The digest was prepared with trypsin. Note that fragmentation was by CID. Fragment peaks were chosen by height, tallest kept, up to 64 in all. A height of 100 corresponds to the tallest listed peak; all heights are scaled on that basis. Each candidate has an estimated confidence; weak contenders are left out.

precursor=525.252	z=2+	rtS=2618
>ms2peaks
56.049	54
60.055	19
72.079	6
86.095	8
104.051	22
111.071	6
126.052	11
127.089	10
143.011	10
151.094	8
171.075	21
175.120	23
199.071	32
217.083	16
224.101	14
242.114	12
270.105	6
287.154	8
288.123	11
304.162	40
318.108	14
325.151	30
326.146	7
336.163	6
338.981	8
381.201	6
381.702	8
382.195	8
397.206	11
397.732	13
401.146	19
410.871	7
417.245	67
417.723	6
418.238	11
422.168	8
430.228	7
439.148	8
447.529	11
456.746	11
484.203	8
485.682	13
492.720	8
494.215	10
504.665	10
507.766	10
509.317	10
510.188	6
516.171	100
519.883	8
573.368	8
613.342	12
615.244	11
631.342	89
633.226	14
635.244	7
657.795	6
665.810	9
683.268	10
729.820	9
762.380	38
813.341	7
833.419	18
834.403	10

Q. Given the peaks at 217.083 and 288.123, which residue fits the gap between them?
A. A difference of 71.040 is observed; it matches alanine (A), residue mass 71.037.

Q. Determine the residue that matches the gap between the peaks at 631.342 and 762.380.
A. Observed difference: 131.038. Matching residue: methionine (M). Residue mass: 131.040.

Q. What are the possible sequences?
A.
1. ESAMDVIER: 99%

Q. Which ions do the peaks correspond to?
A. 72.079 -> V immonium | 86.095 -> L/I immonium | 104.051 -> M immonium | 175.120 -> y1 | 199.071 -> b2-H2O | 217.083 -> b2 | 270.105 -> b3-H2O | 288.123 -> b3 | 304.162 -> y2 | 381.702 -> y6^2 | 401.146 -> b4-H2O | 417.245 -> y3 | 516.171 -> b5-H2O | 613.342 -> y5-H2O | 615.244 -> b6-H2O | 631.342 -> y5 | 762.380 -> y6 | 833.419 -> y7

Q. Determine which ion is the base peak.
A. The ion at m/z 516.171 is b5-H2O, corresponding to the first 5 residues (ESAMD), charge 1+ after loss of water.

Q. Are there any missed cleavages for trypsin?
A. No site was missed.

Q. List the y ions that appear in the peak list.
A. y1, y2, y3, y5, y6 and y7.

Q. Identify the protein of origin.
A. Malate dehydrogenase (mdhA, I3R8Y0), residues 210 to 218.